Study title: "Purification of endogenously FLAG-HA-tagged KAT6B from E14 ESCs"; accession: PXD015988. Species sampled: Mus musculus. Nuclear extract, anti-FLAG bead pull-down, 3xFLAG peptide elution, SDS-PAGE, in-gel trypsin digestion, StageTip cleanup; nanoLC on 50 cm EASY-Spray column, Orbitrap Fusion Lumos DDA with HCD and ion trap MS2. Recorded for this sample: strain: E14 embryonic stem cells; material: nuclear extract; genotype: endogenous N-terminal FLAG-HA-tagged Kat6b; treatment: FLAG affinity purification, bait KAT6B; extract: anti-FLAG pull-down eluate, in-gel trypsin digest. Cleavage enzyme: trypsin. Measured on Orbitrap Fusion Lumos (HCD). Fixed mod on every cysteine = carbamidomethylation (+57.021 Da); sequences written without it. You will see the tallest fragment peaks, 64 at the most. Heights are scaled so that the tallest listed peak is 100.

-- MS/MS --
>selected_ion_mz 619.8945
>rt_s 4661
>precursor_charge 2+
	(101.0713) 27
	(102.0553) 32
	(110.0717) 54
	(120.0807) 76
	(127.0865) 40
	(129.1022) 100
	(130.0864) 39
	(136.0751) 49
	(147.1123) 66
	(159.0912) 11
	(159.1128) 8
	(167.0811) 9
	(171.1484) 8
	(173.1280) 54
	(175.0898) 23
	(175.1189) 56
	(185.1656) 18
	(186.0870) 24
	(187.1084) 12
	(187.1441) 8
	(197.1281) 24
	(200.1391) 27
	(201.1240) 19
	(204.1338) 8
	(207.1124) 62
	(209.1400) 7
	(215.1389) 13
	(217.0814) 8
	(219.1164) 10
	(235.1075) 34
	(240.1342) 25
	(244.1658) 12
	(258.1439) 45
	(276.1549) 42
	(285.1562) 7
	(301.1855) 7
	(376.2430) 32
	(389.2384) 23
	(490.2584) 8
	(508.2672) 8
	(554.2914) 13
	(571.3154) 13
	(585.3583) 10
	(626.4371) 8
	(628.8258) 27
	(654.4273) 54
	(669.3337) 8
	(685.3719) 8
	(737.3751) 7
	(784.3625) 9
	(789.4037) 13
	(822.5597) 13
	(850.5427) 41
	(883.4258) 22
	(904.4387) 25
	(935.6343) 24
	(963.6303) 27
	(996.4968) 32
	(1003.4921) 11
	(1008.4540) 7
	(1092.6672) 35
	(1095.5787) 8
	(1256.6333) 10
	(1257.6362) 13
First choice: RLGTLLPVIEK - 99%
Modified residues: none
Chemical formula: C57H103N15O15
Monoisotopic mass: 1237.7758 Da
Precursor error: -1.1 ppm
Share of listed intensity explained: 36%
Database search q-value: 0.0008
Protein's organism: Mus musculus
Peak labels: imm E = 102.0553 | y1-H2O = 129.1022 | y1-NH3 = 130.0864 | y1 = 147.1123 | y2-H2O = 258.1439 | y2 = 276.1549 | b7 2+ = 376.2430 | y3 = 389.2384 | y5 = 585.3583 | b6 = 654.4273 | b8 = 850.5427 | a9 = 935.6343 | b9 = 963.6303 | b10 = 1092.6672